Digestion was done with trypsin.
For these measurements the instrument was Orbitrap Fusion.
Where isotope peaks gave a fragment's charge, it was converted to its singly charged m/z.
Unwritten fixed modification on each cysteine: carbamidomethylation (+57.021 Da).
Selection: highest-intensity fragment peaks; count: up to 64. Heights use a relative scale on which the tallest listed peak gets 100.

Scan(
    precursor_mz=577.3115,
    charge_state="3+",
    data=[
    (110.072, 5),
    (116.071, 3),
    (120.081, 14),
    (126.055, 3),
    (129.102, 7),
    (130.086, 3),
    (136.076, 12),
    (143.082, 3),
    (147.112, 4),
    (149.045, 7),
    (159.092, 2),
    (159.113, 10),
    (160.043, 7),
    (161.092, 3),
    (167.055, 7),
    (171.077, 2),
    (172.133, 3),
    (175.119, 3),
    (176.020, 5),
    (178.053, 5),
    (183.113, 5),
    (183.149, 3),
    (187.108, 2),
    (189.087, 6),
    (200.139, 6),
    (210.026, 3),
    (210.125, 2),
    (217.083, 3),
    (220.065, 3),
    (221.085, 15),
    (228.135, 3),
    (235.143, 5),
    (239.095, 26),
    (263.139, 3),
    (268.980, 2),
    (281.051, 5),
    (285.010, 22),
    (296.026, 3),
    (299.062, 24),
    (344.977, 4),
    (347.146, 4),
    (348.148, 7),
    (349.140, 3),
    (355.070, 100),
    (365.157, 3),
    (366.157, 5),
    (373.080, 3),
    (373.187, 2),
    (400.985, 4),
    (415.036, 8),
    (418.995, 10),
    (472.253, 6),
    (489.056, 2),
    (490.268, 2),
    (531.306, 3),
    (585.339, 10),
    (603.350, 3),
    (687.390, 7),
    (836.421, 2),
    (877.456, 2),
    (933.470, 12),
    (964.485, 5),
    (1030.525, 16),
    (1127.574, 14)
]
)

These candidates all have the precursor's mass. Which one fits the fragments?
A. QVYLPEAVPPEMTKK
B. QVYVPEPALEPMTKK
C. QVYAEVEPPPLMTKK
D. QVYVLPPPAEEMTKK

Option D, QVYVLPPPAEEMTKK.

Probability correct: 0.99
Peaks accounted for: [(147.112, "y1"), (836.421, "y7"), (933.470, "y8"), (1030.525, "y9"), (1127.574, "y10"), (228.135, "b2"), (490.268, "b4"), (603.350, "b5"), (129.102, "y1-H2O"), (130.086, "y1-NH3"), (210.125, "b2-H2O"), (373.187, "b3-H2O"), (472.253, "b4-H2O"), (585.339, "b5-H2O"), (200.139, "a2"), (136.076, "imm Y")]